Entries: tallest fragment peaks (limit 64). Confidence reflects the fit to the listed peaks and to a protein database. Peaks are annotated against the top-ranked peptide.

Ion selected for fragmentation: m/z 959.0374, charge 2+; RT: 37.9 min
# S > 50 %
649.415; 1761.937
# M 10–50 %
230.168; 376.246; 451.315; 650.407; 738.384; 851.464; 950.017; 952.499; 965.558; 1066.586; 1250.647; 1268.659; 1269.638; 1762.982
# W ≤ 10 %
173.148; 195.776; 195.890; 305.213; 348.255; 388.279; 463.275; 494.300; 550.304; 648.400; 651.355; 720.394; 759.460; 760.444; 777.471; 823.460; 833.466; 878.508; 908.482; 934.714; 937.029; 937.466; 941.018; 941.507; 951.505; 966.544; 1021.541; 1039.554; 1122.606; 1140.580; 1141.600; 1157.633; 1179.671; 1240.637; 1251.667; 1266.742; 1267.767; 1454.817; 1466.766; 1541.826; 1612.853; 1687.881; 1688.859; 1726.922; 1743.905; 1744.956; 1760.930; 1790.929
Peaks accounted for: 451.315 [y1]; 649.415 [y3]; 777.471 [y4]; 878.508 [y5]; 965.558 [y6]; 1066.586 [y7]; 1179.671 [y8]; 1266.742 [y9]; 1454.817 [y11]; 1541.826 [y12]; 376.246 [b1]; 463.275 [b2]; 550.304 [b3]; 651.355 [b4]; 738.384 [b5]; 851.464 [b6]; 952.499 [b7]; 1039.554 [b8]; 1140.580 [b9]; 1268.659 [b10]; 1466.766 [b12]; 759.460 [y4-H2O]; 760.444 [y4-NH3]; 720.394 [b5-H2O]; 833.466 [b6-H2O]; 1021.541 [b8-H2O]; 1122.606 [b9-H2O]; 1250.647 [b10-H2O]; 348.255 [a1]; 950.017 [parent-H2O++]; 305.213 [cleaved tag]
Candidate: [+304.2071]-ASSTSLTSTQPTK[+304.2071]
Reliability: firm, 99%
Other possibilities: none found
Molecular formula: C69[13C]14H143N17[15N]4O29 | Monoisotopic mass: 1916.0712 Da | Mass error: -5.7 ppm | Source protein: Nuclear pore complex protein Nup214 (NUP214, P35658) | Position in protein: 1352-1364 | Protein's organism: Homo sapiens | Neutral mass: 1916.060 Da | Stretches of unproven order: P11-T12

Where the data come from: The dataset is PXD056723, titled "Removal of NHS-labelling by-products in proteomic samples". The study covers Homo sapiens and Bos taurus. The study develops a post-labelling treatment to reverse over-labelling of serine, threonine and tyrosine residues by NHS-ester isobaric (TMT) reagents, aiming to improve identification and quantitation. A BSA/casein digest was treated with methanol, ammonium hydroxide, hydroxylamine or methylamine, and TMTpro-labelled Expi293 human cell peptides were quenched with Tris, hydroxylamine or methylamine, then pooled and phospho-enriched to test compatibility with phosphopeptides. Tryptic digests labelled with TMTpro, quenched/treated with Tris, hydroxylamine or methylamine (or methanol, ammonium hydroxide for protein mix, 3 h); channels pooled and phosphopeptides enriched with magnetic Zr IMAC beads; LC-MS/MS on Orbitrap Ascend. Sample conditions: strain: Expi293; material: cell line tryptic peptides; treatment: Tris quench. Digestion protease: trypsin. The instrument was Orbitrap Ascend, and the fragmentation method was HCD.